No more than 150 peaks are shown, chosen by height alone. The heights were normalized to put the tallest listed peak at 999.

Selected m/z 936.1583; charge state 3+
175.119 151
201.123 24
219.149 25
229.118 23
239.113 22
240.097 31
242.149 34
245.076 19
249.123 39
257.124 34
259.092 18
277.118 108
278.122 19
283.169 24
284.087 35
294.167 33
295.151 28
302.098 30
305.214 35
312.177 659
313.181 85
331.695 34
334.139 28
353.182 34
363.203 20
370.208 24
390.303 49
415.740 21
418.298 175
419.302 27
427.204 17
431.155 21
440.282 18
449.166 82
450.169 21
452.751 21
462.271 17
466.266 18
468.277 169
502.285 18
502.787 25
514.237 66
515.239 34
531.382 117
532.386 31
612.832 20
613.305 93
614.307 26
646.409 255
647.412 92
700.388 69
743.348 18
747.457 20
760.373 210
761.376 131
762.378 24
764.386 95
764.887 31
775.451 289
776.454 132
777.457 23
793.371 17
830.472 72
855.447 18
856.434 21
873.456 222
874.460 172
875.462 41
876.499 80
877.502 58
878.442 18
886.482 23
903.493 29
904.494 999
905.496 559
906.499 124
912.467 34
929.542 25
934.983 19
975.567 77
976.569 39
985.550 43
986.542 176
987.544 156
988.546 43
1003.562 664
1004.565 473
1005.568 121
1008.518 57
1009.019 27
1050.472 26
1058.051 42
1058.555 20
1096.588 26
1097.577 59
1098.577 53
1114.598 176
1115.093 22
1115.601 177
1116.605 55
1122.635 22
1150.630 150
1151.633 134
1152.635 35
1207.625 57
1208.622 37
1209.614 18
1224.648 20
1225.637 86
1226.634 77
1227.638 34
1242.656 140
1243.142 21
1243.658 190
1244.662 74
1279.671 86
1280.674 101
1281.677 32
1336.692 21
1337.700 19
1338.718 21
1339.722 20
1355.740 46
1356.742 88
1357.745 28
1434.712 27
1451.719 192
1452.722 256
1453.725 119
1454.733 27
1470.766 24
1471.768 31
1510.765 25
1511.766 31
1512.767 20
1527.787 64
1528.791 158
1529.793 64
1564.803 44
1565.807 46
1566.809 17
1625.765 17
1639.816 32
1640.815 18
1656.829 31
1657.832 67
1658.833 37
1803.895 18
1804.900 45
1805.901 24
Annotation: b5 at 904.494, b6 at 1003.562, y2 at 312.177, b5 M+1 at 905.496, b6 M+1 at 1004.565, b4 at 775.451, b10 M+1 at 1452.722, b3 at 646.409, y7 at 873.456, y6 at 760.373, b10 at 1451.719, y10 M+1 at 1243.658, y9 M+1 at 1115.601, y8 at 986.542, y9 at 1114.598, b1 at 418.298, y7 M+1 at 874.460, y8 M+1 at 987.544, y1 at 175.119, b7 at 1150.630, y10 at 1242.656, b7 M+1 at 1151.633, b4 M+1 at 776.454, y6 M+1 at 761.376, b5 M+2 at 906.499, b6 M+2 at 1005.568, b10 M+2 at 1453.725, b2 at 531.382, internal FE at 277.118, b8 M+1 at 1280.674, y5 at 613.305, b3 M+1 at 647.412, y10-NH3 at 1225.637, b8 at 1279.671, y2 M+1 at 313.181, internal FEGD at 449.166, a5 at 876.499, a6 at 975.567, y10-NH3 M+1 at 1226.634, y10 M+2 at 1244.662, y4 at 514.237, y13 at 1527.787, y9-NH3 at 1097.577, a5 M+1 at 877.502, y9 M+2 at 1116.605, y9-NH3 M+1 at 1098.577, a1 at 390.303, b11 M+1 at 1565.807, y11 at 1355.740, b11 at 1564.803, b6-H2O at 985.550, y8 M+2 at 988.546, y7 M+2 at 875.462, a6 M+1 at 976.569, internal FE-CO at 249.123, internal EGD-H2O at 284.087, tag ion at 305.214, b7 M+2 at 1152.635, internal QQ at 257.124, y10-NH3 M+2 at 1227.638, y4 M+1 at 515.239, internal IQ at 242.149, y2-H2O at 294.167, b8 M+2 at 1281.677, y14-NH3 at 1639.816, y13-NH3 M+1 at 1511.766, b2 M+1 at 532.386, y14 at 1656.829, y12 M+1 at 1471.768, internal EGD at 302.098, y2-NH3 at 295.151, internal FEG at 334.139, b1 M+1 at 419.302, b10 M+3 at 1454.733, y9-H2O at 1096.588, y5 M+1 at 614.307, y13-NH3 at 1510.765, y12 at 1470.766, internal LD-CO at 201.123, y6 M+2 at 762.378, internal IQQ at 370.208, b4 M+2 at 777.457, internal LD at 229.118, b5-H2O at 886.482, a7 at 1122.635, y11-NH3 at 1338.718, b9 at 1336.692, y7-NH3 at 856.434, internal FEGD M+1 at 450.169, y13-NH3 M+2 at 1512.767, y11-NH3 M+1 at 1339.722, y10-H2O++ at 612.832, a4 at 747.457, y10-H2O at 1224.648, internal DE at 245.076, b9 M+1 at 1337.700, internal FE M+1 at 278.122, y14-NH3 M+1 at 1640.815, y6-NH3 at 743.348, y15 at 1803.895, y7-H2O at 855.447, internal EE at 259.092, b11 M+2 at 1566.809, y3 at 427.204
Peptide: [+304.2071]-ILDEEVFEGDIQQLLFVSDHR
Assignment confidence: 0.99
Error: +0.7 ppm
Share of listed intensity explained: 85%
Bonds covered: 20 of 20
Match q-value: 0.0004
Species: Homo sapiens
Order not shown by the fragments: none
Likely interfering peptide: [+304.2071]-YPPPAVESDAADIVFLIDSSEGVRPDGFAHIR/4 at m/z 936.98, with y6 at 700.388, b5 at 830.472, y8 at 912.467, b6 at 929.542

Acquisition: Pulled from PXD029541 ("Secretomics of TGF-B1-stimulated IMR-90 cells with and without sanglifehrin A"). The sample under study is from Homo sapiens. The study asks whether the natural product sanglifehrin A, which targets the collagen chaperone cyclophilin B, reduces collagen secretion by activated myofibroblasts. The secreted proteins of TGF-beta1-stimulated IMR-90 lung fibroblasts, with and without sanglifehrin A, were profiled by TMT-labelled quantitative proteomics. Each run holds a fraction of one multiplexed pool. enzyme=trypsin.